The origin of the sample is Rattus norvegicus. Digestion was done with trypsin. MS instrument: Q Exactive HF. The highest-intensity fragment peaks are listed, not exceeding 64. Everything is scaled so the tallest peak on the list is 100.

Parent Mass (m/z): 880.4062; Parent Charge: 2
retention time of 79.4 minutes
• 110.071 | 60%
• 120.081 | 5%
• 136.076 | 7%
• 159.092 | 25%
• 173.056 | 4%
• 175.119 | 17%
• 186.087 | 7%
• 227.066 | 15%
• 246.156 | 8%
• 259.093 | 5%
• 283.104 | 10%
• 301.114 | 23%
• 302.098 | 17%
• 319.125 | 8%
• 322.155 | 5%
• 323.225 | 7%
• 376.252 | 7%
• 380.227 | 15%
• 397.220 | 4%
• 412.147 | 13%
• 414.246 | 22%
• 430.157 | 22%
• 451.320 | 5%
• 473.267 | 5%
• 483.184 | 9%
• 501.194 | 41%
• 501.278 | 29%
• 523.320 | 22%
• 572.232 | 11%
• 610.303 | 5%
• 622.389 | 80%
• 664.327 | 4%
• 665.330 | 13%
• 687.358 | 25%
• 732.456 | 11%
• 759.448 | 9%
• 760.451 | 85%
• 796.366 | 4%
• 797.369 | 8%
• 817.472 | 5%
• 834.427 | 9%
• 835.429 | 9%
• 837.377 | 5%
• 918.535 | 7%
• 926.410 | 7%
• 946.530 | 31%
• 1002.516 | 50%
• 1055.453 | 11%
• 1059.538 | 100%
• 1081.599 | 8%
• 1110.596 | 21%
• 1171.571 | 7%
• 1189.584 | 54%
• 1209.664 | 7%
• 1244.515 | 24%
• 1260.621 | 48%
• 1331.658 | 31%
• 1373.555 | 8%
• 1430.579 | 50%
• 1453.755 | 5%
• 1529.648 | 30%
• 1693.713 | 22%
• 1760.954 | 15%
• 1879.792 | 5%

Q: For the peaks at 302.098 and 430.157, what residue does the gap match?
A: Subtraction gives 128.059, which matches the residue mass of glutamine (Q) (128.059).

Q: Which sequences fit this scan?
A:
1. (ac)-SDGQAAEGPAFWSPAAR (very high, 99%)

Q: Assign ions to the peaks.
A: y1 = 175.119, y2 = 246.156, y4 = 414.246, y5 = 501.278, y6 = 687.358, y7 = 834.427, y9 = 1002.516, y10 = 1059.538, b3 = 302.098, b4 = 430.157, b5 = 501.194, b6 = 572.232, y4-NH3 = 397.220, b2-H2O = 227.066, b4-H2O = 412.147, b5-H2O = 483.184, b11-H2O = 1055.453, int DGQ = 301.114, imm(F) = 120.081, imm(W) = 159.092